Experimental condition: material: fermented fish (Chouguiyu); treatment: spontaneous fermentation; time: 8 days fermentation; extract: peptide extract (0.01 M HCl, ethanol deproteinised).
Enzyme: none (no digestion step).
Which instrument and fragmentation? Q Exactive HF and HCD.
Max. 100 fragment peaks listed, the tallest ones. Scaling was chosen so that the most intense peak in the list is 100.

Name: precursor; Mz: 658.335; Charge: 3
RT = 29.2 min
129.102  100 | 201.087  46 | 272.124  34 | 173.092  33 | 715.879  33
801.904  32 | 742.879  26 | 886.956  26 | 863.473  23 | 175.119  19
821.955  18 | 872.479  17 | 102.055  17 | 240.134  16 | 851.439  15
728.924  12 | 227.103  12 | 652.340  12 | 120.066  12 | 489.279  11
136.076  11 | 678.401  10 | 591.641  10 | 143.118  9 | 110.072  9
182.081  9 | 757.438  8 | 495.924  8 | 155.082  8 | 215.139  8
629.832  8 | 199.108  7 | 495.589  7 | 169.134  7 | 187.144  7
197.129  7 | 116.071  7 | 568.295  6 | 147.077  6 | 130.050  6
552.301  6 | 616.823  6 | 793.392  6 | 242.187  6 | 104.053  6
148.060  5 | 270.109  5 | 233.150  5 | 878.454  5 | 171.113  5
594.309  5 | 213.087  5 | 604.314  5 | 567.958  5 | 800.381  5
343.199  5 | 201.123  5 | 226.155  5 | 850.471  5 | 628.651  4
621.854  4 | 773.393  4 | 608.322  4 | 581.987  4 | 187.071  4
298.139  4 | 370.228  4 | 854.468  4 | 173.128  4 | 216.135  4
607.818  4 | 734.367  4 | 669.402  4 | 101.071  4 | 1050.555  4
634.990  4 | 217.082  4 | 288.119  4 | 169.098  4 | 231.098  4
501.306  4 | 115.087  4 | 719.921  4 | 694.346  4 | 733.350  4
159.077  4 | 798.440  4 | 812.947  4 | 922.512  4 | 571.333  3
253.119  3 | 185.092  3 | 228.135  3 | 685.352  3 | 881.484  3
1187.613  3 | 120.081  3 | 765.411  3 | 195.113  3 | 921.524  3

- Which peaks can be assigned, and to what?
  imm. E at 102.055 | a2 at 173.092 | y1 at 175.119 | b2 at 201.087 | AVG internal at 228.135 | b3 at 272.124 | y4 at 489.279 | y14^3 at 567.958 | y14^3+i at 568.295 | y15^3 at 591.641 | b12^2 at 685.352 | y11^2 at 715.879 | y6 at 733.350 | y12^2 at 773.393 | y13-NH3^2 at 793.392 | y13^2 at 801.904 | y14^2 at 851.439 | y15^2 at 886.956

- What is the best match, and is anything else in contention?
  * AEAVGDWRKNIEDKADR	near certain